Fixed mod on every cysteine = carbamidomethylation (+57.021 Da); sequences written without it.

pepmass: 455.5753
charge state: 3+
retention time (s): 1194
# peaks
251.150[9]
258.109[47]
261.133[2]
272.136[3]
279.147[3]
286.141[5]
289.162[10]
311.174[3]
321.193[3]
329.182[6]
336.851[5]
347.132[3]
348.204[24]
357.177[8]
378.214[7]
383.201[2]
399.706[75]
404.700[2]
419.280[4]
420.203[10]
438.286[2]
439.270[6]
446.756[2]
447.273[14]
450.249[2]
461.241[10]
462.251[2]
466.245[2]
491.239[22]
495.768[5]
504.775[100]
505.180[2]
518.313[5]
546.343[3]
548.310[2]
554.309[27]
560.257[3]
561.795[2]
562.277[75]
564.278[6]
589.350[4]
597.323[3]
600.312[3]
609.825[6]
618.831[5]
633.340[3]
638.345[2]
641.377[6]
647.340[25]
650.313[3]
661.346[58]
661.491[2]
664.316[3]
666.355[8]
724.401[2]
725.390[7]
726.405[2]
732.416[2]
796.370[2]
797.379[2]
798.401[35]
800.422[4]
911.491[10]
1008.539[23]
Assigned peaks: [(289.162, "y3 +GGR"), (420.203, "y4 +M"), (491.239, "y5 +A"), (562.277, "y6 +A"), (661.346, "y7 +V"), (798.401, "y8 +H"), (399.706, "y8^2"), (911.491, "y9 +L"), (1008.539, "y10 +P"), (504.775, "y10^2"), (554.309, "y11^2 +V"), (618.831, "y12^2 +E"), (647.340, "y13^2 +G"), (258.109, "b3 +AGE"), (357.177, "b4 +V"), (272.136, "y3-NH3"), (609.825, "y12-H2O^2"), (329.182, "a4"), (251.150, "int(LH)"), (286.141, "int(GEV)"), (348.204, "int(PLH)"), (447.273, "int(VPLH)"), (518.313, "int(PLHVA)"), (589.350, "int(PLHVAA)")]
Best candidate: AGEVPLHVAAMGGR - 99%
Precursor mass error: +0.7 ppm
Backbone bonds with an ion: 11 of 13
Protein's organism: Myxococcus xanthus
Measured neutral mass: 1363.704 Da

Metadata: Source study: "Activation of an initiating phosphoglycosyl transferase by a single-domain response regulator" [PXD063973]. This one is from Myxococcus xanthus DK 1622. Peptides were generated by digestion with trypsin. Instrument used: Orbitrap Exploris 480. Fragmentation used: HCD.